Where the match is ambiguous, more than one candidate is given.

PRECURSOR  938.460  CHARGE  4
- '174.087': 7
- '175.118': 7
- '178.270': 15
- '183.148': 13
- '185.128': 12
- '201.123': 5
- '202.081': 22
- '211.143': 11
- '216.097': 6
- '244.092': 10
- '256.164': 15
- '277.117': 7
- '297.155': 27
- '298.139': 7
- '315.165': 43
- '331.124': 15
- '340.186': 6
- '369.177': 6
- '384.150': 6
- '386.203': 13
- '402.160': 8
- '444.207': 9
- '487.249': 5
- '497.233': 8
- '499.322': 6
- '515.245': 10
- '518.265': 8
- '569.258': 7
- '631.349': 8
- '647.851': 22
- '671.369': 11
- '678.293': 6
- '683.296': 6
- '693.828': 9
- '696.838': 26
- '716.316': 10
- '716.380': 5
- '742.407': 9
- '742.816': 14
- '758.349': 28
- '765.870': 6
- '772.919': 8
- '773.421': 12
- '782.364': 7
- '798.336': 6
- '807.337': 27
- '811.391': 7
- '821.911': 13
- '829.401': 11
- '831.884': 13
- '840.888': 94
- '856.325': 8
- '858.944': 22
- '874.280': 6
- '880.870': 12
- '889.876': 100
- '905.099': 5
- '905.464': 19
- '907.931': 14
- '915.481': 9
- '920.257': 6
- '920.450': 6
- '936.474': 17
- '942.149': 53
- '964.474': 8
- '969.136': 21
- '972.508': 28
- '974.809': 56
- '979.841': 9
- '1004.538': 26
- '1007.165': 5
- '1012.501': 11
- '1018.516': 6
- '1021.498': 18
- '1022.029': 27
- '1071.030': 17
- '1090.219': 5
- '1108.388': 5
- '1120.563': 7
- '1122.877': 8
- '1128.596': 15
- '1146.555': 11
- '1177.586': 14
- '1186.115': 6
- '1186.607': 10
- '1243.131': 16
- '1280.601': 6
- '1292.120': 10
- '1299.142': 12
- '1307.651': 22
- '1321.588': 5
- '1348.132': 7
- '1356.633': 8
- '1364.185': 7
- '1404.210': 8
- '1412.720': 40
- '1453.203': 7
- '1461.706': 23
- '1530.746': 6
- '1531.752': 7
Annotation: {"174.09": "a(2)", "175.12": "y(1)", "183.15": "internal LP-CO", "185.13": "internal IA", "201.12": "internal SI", "202.08": "b(2)", "211.14": "internal LP", "216.10": "internal ASG", "244.09": "internal EN", "297.16": "b(3)-H2O", "298.14": "b(3)-NH3", "315.17": "b(3)", "331.12": "internal SGAD", "340.19": "internal PIE", "369.18": "b(4)-NH3", "386.20": "b(4)", "518.27": "y(6)", "569.26": "internal PIEND", "631.35": "y(7)", "647.85": "y(13)-H3PO4 2+", "683.30": "internal PIENDN", "696.84": "y(13) 2+", "716.32": "b(8)", "716.38": "y(14)-H3PO4 2+", "772.92": "y(15)-H3PO4 2+", "773.42": "y(15)-H3PO4 2+ M+1", "811.39": "b(9)-H2O", "821.91": "y(15) 2+", "829.40": "b(9)", "858.94": "y(17)-H3PO4 2+", "907.93": "y(17) 2+", "915.48": "y(18)-H3PO4 2+", "964.47": "y(18) 2+", "972.51": "y(19)-H3PO4 2+", "974.81": "y(27) 3+", "1012.50": "y(28) 3+", "1021.50": "y(19) 2+", "1071.03": "y(20) 2+", "1120.56": "y(21) 2+", "1128.60": "y(22)-H3PO4 2+", "1177.59": "y(22) 2+", "1186.12": "y(23)-H3PO4 2+", "1186.61": "y(23)-H3PO4 2+ M+1", "1243.13": "y(24)-H3PO4 2+", "1292.12": "y(24) 2+", "1307.65": "y(25)-H3PO4 2+", "1348.13": "y(25)-NH3 2+", "1356.63": "y(25) 2+", "1364.19": "y(26)-H3PO4 2+", "1412.72": "y(27)-H3PO4 2+", "1453.20": "y(27)-NH3 2+", "1461.71": "y(27) 2+"}
Peptide call: NSIASGADLPIENDNVVNLGDLHPNNRIS(ph)LGSGAAR
Probability: 98%
PTMs: phosphorylation on S29
Calculated monoisotopic mass: 3749.8122 Da
Intensity explained: 50%
Cleavages seen: 18 of 35
Measured neutral mass: 3749.811 Da
Residues the ladder does not order: N1-S2, S5-D8, P10-I11, N13-D14, G20-D21, L22-H23, P24-S29, G31-A35

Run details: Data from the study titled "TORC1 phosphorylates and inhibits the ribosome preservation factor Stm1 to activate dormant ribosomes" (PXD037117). Species in the dataset: Saccharomyces cerevisiae and Homo sapiens. The sample: extract: phosphopeptides (Fe(III)-IMAC enrichment). Acquisition was done on Orbitrap Fusion Lumos.